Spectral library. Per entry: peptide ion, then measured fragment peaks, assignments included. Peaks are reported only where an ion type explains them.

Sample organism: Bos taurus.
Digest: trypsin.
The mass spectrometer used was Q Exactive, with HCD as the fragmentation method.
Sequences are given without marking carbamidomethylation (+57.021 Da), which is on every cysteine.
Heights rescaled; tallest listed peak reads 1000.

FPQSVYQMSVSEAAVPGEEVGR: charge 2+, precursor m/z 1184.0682
[175.1184,29] (y1),
[217.1347,33] (a2),
[226.1189,48] (internal-PQ),
[232.1383,37] (y2),
[245.1291,26] (b2),
[313.1513,36] (internal-PQS),
[331.2092,30] (y3),
[373.1849,31] (b3),
[460.2263,38] (b4),
[531.2919,61] (a5),
[541.2741,86] (b5-H2O),
[559.2840,57] (b5),
[722.3399,49] (b6),
[743.3679,1000] (y7),
[759.3768,33] (y15^2+),
[842.4357,104] (y8),
[850.4011,34] (b7),
[913.4877,48] (y9),
[981.4600,56] (b8),
[984.5024,87] (y10),
[1113.5613,55] (y11),
[1175.5513,46] (parent-NH3^2+),
[1200.5770,191] (y12),
[1299.6425,66] (y13),
[1386.7042,132] (y14),
[1454.6603,36] (b13),
[1517.7125,106] (y15),
[1525.6698,40] (b14),
[1606.7452,49] (b15-H2O),
[1624.7994,70] (b15),
[1645.7859,67] (y16),
[1808.8586,213] (y17),
[1994.9460,42] (y19)
Conf.: secure

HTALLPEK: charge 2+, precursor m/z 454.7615
[147.1128,1000] (y1),
[239.1144,319] (b2),
[258.1446,244] (y2-H2O),
[276.1550,119] (y2),
[317.1925,510] (b6^2+),
[373.2083,933] (y3),
[405.2260,123] (b4-H2O),
[423.2367,262] (b4),
[445.7570,492] (parent-H2O^2+),
[486.2884,165] (y4),
[518.3132,351] (b5-H2O),
[536.3234,396] (b5),
[670.4135,233] (y6),
[744.4019,155] (b7-H2O),
[762.4180,95] (b7),
[771.4589,196] (y7)
Conf.: probable